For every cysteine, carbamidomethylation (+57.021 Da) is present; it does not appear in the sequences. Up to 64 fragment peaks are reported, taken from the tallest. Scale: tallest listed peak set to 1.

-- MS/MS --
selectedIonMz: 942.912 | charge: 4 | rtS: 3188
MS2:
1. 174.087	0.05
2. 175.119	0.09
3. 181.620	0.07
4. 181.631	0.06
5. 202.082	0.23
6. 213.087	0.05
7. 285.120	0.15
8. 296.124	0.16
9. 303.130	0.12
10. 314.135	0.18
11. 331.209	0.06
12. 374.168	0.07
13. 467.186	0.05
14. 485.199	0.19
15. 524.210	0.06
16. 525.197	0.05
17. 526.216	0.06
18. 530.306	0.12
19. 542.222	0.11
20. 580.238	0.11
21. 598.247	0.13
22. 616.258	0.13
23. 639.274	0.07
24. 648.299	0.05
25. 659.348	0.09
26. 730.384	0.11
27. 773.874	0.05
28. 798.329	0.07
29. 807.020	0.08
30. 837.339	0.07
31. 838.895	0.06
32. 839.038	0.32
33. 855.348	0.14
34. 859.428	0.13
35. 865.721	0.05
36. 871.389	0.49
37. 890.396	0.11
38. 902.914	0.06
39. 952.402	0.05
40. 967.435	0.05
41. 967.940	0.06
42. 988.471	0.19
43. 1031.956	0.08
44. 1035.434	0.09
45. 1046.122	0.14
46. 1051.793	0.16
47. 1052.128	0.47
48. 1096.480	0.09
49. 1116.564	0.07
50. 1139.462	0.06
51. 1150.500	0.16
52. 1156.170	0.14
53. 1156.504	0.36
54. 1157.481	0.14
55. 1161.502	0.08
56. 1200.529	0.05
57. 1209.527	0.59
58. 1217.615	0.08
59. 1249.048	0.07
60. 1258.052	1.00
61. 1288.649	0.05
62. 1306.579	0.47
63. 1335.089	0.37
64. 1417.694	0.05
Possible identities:
1. NSTPSEPDSGQGPPPEEEEEEEEATKEEAEAQGVR (near certain)
Molecular formula: C152H234N42O70 | Calculated mass: 3767.6042 Da | Share of listed intensity explained: 83% | Backbone bonds with an ion: 23 of 34 | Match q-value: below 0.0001 | Observed mass: 3767.619 Da | Order taken from the database: N1-S2, P4-E6, P7-Q11, P15-E16, A31-Q32, G33-V34
Peak annotations:
m/z 175.12: y1
m/z 331.21: y3
m/z 530.31: y5
m/z 659.35: y6
m/z 730.38: y7
m/z 859.43: y8
m/z 988.47: y9
m/z 1116.56: y10
m/z 1217.62: y11
m/z 1288.65: y12
m/z 1417.69: y13
m/z 773.87: y14++
m/z 902.91: y16++
m/z 967.44: y17++
m/z 1031.96: y18++
m/z 1096.48: y19++
m/z 1209.53: y21++
m/z 1258.05: y22++
m/z 839.04: y22+++
m/z 1306.58: y23++
m/z 871.39: y23+++
m/z 1335.09: y24++
m/z 890.40: y24+++
m/z 1051.79: y29+++
m/z 1156.17: y32+++
m/z 202.08: b2
m/z 303.13: b3
m/z 616.26: b6
m/z 1157.48: b12
m/z 1200.53: y21-H2O++
m/z 1249.05: y22-H2O++
m/z 285.12: b3-H2O
m/z 598.25: b6-H2O
m/z 1139.46: b12-H2O
m/z 174.09: a2
m/z 213.09: int PD
m/z 296.12: int PSE-H2O
m/z 314.14: int PSE
m/z 485.20: int PDSGQ
m/z 526.22: int PSEPD
m/z 542.22: int PDSGQG
m/z 967.94: y17++ iso1
m/z 1052.13: y29+++ iso1
m/z 1156.50: y32+++ iso1

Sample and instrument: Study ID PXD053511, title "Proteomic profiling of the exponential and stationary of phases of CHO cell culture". Biological source: Cricetulus griseus. Recorded for this sample: strain: CHO-K1GS (non-antibody producing); material: cell pellet; medium: CD FortiCHO with 4 mM L-glutamine; treatment: cycloheximide before harvest; dose: 100 µg/ml for 5 min; time: 96 h (exponential phase). The protein sample was treated with trypsin for digestion. Acquired on Orbitrap Eclipse with HCD.